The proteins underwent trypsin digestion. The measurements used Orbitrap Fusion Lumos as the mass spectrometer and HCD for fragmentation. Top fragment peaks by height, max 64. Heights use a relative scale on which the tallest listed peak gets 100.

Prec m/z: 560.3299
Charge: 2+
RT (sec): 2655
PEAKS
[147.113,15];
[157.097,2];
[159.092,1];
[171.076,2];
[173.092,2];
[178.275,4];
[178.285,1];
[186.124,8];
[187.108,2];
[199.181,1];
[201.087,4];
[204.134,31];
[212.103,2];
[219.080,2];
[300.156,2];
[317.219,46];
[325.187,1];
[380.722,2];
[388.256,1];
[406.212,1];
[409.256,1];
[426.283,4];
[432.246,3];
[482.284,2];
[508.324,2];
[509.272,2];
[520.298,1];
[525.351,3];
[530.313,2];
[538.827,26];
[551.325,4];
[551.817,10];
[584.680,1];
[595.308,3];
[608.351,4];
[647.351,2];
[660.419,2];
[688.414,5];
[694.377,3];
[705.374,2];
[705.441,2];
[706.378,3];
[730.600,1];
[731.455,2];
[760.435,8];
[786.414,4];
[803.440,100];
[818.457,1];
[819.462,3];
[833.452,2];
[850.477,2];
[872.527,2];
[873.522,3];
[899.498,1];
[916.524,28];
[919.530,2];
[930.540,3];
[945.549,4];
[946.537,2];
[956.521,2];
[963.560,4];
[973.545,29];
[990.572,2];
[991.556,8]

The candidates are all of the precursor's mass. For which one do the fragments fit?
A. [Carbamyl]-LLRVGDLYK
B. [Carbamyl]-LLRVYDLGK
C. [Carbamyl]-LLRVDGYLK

[Carbamyl]-LLRVYDLGK, labeled B. Matched b and y ions: 10 for A, 16 for B and 10 for C.

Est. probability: 0.90
Peak annotations: 147.113 is y1, 204.134 is y2, 317.219 is y3, 432.246 is y4, 595.308 is y5, 694.377 is y6, 850.477 is y7, 963.560 is y8, 482.284 is y8(2+), 157.097 is b1, 426.283 is b3, 525.351 is b4, 688.414 is b5, 803.440 is b6, 916.524 is b7, 973.545 is b8, 186.124 is y2-H2O, 187.108 is y2-NH3, 833.452 is y7-NH3, 945.549 is y8-H2O, 946.537 is y8-NH3, 409.256 is b3-NH3, 508.324 is b4-NH3, 786.414 is b6-NH3, 899.498 is b7-NH3, 956.521 is b8-NH3, 660.419 is a5, 551.325 is precursor-H2O(2+), 551.817 is precursor-NH3(2+)